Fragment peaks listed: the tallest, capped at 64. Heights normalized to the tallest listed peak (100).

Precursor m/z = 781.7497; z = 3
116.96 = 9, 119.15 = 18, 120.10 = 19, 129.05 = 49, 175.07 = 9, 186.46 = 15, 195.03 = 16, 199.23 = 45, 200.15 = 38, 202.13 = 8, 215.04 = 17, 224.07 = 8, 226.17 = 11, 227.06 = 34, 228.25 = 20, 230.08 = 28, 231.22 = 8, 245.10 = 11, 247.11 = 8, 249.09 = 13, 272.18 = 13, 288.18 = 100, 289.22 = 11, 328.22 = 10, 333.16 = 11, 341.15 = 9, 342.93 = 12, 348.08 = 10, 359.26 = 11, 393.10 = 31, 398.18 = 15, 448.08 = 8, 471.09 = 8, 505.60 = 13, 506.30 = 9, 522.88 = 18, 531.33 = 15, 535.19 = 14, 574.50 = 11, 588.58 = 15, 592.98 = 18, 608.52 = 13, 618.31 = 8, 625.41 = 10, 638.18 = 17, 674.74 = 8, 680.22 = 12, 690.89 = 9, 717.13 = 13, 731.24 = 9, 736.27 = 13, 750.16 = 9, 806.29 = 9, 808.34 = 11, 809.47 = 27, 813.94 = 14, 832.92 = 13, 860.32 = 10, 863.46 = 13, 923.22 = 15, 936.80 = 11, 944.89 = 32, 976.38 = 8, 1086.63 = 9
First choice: LLTQYILNLGKYDQNYDIR, 0.99
Precursor error: +0.1 ppm | Explained intensity: 28% | Bond coverage: 11 of 18 | Observed mass: 2342.227 Da
Labelled peaks:
116.96 = 9 = unknown, 119.15 = 18 = unknown, 120.10 = 19 = unknown, 129.05 = 49 = unknown, 175.07 = 9 = y1, 186.46 = 15 = unknown, 195.03 = 16 = unknown, 199.23 = 45 = a2, 200.15 = 38 = unknown, 202.13 = 8 = y3^2, 215.04 = 17 = unknown, 224.07 = 8 = unknown, 226.17 = 11 = unknown, 227.06 = 34 = b2, 228.25 = 20 = unknown, 230.08 = 28 = unknown, 231.22 = 8 = unknown, 245.10 = 11 = unknown, 247.11 = 8 = unknown, 249.09 = 13 = unknown, 272.18 = 13 = unknown, 288.18 = 100 = y2, 289.22 = 11 = unknown, 328.22 = 10 = b3, 333.16 = 11 = unknown, 341.15 = 9 = unknown, 342.93 = 12 = unknown, 348.08 = 10 = unknown, 359.26 = 11 = unknown, 393.10 = 31 = unknown, 398.18 = 15 = unknown, 448.08 = 8 = unknown, 471.09 = 8 = unknown, 505.60 = 13 = unknown, 506.30 = 9 = unknown, 522.88 = 18 = unknown, 531.33 = 15 = unknown, 535.19 = 14 = unknown, 574.50 = 11 = unknown, 588.58 = 15 = unknown, 592.98 = 18 = unknown, 608.52 = 13 = unknown, 618.31 = 8 = unknown, 625.41 = 10 = unknown, 638.18 = 17 = unknown, 674.74 = 8 = unknown, 680.22 = 12 = y5, 690.89 = 9 = unknown, 717.13 = 13 = unknown, 731.24 = 9 = unknown, 736.27 = 13 = unknown, 750.16 = 9 = y12^2, 806.29 = 9 = y13^2, 808.34 = 11 = y6, 809.47 = 27 = unknown, 813.94 = 14 = unknown, 832.92 = 13 = unknown, 860.32 = 10 = unknown, 863.46 = 13 = unknown, 923.22 = 15 = y7, 936.80 = 11 = unknown, 944.89 = 32 = y15^2, 976.38 = 8 = unknown, 1086.63 = 9 = unknown

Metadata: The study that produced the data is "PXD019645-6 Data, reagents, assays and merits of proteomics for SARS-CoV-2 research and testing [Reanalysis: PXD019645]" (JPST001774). The data also support Vero E6 genome annotation and spectral libraries for DIA and PRM assays of viral proteins. Protease used: trypsin. Instrument = Orbitrap Fusion Lumos. MS2 resolution: low (0.5 m/z tolerance).